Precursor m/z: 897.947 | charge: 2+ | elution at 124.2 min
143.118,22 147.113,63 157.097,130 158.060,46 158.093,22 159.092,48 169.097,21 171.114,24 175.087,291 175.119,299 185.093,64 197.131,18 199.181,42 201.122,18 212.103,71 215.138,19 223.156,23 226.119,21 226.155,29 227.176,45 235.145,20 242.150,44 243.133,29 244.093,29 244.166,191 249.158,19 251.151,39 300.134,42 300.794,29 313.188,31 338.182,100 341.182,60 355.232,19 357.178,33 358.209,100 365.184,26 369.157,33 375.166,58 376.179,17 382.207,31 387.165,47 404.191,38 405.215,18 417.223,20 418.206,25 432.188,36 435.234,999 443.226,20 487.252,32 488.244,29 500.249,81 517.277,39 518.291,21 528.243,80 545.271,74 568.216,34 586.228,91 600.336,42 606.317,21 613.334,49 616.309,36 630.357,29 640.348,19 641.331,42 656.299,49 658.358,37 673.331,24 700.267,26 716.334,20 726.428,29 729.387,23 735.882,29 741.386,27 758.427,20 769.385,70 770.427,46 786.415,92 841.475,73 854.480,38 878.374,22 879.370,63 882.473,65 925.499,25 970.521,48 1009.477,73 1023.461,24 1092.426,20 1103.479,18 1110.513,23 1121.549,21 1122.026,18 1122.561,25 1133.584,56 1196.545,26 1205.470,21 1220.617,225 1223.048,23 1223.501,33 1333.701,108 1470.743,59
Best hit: LGPNYLQIPVNC(triox)PYR
Confidence in the match: 90%
Modifications: trioxidation on C12; Bonds covered: 10 of 14; Neutral mass: 1793.879 Da; Order not shown by the fragments: L1-G2, P3-N4, I8-V10
Marked peaks: 175.12 [y1], 338.18 [y2], 435.23 [y3], 586.23 [y4], 700.27 [y5], 1009.48 [y8], 171.11 [b2], 382.21 [b4], 545.27 [b5], 658.36 [b6], 786.42 [b7], 158.09 [y1-NH3], 417.22 [y3-H2O], 418.21 [y3-NH3], 568.22 [y4-H2O], 879.37 [y7-NH3], 365.18 [b4-NH3], 528.24 [b5-NH3], 640.35 [b6-H2O], 641.33 [b6-NH3], 769.39 [b7-NH3], 882.47 [b8-NH3], 143.12 [a2], 517.28 [a5], 630.36 [a6], 355.23 [int(LQI)], 375.17 [int(PNY)], 405.22 [int(YLQ)], 432.19 [int(GPNY)], 616.31 [int(PNYLQ)]

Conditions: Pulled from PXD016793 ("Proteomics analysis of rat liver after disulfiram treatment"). Taxonomy: Rattus norvegicus. Cleavage enzyme: trypsin. Which instrument and fragmentation? Q Exactive and HCD.